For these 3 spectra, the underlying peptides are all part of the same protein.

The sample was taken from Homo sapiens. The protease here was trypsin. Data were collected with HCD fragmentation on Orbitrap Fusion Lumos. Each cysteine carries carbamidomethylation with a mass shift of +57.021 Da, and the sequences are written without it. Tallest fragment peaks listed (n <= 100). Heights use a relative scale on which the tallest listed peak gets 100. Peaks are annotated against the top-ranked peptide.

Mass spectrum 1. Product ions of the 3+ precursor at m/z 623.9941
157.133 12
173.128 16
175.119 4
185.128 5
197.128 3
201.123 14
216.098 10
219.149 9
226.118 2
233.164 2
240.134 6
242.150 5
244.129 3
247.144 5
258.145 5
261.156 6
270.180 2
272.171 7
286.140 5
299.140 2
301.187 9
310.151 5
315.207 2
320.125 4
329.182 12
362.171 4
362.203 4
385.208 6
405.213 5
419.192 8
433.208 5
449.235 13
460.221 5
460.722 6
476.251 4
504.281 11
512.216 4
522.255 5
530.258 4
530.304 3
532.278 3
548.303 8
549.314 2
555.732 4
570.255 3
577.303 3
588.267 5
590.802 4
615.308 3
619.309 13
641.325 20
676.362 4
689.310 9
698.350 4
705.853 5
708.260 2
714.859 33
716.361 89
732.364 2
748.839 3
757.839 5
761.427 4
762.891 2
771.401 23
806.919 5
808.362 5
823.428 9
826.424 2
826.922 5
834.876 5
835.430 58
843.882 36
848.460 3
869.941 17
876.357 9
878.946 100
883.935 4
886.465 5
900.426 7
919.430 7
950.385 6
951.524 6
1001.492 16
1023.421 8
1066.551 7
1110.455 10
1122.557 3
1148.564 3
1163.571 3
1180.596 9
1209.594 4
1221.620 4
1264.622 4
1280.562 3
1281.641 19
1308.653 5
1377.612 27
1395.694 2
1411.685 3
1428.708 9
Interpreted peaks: 261.156 y2+ +NK, 362.203 y3+ +T, 449.235 y4+ +S, 548.303 y5+ +V, 676.362 y6+ +Q, 823.428 y7+ +F, 951.524 y8+ +K, 1066.551 y9+ +D, 1180.596 y10+ +N, 590.802 y10++, 1281.641 y11+ +T, 641.325 y11++, 1428.708 y12+ +F, 714.859 y12++, 771.401 y13++ +L, 806.919 y14++ +A, 835.430 y15++ +G, 878.946 y16++ +S, 201.123 b2+ +IS, 258.145 b3+ +G, 329.182 b4+ +A, 244.129 y2-NH3+, 1163.571 y10-NH3+, 1264.622 y11-NH3+, 1411.685 y12-NH3+, 705.853 y12-H2O++, 762.891 y13-NH3++, 826.424 y15-H2O++, 826.922 y15-NH3++, 869.941 y16-H2O++, 240.134 b3-H2O+, 173.128 a2+, 301.187 a4+, 157.133 AL-CO internal, 185.128 AL internal, 216.098 TN internal, 242.150 GAL internal, 476.251 LFTN internal
Best hit: ISGALFTNDKFQVSTNK [secure]
Probably co-isolated: VFDGIPPPYDK (2+, m/z 624.32): 247.144 b2+, 362.171 b3+, 419.192 b4+, 522.255 y4+, 532.278 b5+, 619.309 y5+, 716.361 y6+, 886.465 y8+, 1001.492 y9+, 1148.564 y10+

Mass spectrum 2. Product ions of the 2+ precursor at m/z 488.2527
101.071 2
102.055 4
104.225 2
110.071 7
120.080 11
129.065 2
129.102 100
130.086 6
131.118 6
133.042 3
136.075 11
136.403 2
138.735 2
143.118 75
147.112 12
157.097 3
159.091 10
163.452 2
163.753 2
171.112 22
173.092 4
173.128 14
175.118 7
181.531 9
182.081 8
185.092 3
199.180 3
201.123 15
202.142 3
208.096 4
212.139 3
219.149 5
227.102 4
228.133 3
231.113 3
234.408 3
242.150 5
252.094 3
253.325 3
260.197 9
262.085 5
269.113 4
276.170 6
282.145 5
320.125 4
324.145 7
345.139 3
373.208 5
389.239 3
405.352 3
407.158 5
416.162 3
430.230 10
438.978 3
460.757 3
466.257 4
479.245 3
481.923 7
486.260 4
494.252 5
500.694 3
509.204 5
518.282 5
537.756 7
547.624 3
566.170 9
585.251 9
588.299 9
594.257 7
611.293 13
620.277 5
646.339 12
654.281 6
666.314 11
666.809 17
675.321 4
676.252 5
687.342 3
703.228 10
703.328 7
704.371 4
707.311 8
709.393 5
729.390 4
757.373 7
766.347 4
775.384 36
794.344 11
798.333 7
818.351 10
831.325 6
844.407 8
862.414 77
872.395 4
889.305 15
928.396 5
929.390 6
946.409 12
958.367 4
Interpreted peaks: 147.112 y1+ +K, 260.197 y2+ +L, 389.239 y3+ +E, 518.282 y4+ +E, 646.339 y5+ +Q, 775.384 y6+ +E, 862.414 y7+ +S, 201.123 b2+ +LS, 129.102 y1-H2O+, 130.086 y1-NH3+, 757.373 y6-H2O+, 844.407 y7-H2O+, 173.128 a2+, 479.245 p-H2O++, 345.139 SEQ internal, 101.071 imm(Q), 102.055 imm(E)
Best hit: LSEQEELK [secure]

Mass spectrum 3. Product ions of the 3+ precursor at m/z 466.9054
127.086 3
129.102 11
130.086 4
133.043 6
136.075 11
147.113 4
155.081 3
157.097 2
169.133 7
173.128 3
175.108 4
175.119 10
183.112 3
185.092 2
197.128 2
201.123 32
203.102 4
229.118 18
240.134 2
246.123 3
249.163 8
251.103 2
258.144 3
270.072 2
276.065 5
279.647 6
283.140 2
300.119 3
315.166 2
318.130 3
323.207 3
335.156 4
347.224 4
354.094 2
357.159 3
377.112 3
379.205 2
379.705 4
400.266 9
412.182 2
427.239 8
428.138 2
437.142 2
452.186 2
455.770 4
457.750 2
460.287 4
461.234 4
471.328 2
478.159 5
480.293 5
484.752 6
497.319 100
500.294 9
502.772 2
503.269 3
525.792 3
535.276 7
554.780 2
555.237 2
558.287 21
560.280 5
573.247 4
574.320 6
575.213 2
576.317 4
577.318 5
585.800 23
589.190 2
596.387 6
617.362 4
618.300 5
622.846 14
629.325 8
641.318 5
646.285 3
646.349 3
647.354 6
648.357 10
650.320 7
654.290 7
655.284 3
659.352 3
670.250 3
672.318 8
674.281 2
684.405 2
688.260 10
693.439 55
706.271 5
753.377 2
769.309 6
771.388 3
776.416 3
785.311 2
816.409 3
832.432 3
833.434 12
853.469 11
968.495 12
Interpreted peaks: 175.119 y1+ +R, 400.266 y3+ +PK, 497.319 y4+ +P, 249.163 y4++, 596.387 y5+ +V, 693.439 y6+ +P, 347.224 y6++, 853.469 y7+ +C, 427.239 y7++, 968.495 y8+ +D, 484.752 y8++, 535.276 y9++ +T, 585.800 y10++ +T, 650.320 y11++ +E, 229.118 b2+ +VE, 706.271 b6+, 480.293 y4-NH3+, 641.318 y11-H2O++, 688.260 b6-H2O+, 785.311 b7-H2O+, 201.123 a2+, 461.234 p-NH3+++, 169.133 PV-CO internal, 175.108 TT-CO internal, 185.092 TT-H2O internal, 197.128 PV internal, 203.102 TT internal, 276.065 DC internal, 300.119 TTD-H2O internal, 318.130 TTD internal, 323.207 PPK internal, 357.159 CPV internal, 377.112 TDC internal, 478.159 TTDC internal, 133.043 imm(C(cam))
Best hit: VETTDCPVPPKR [secure]

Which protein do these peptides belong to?
Structural maintenance of chromosomes flexible hinge domain-containing protein 1 (SMCHD1, A6NHR9).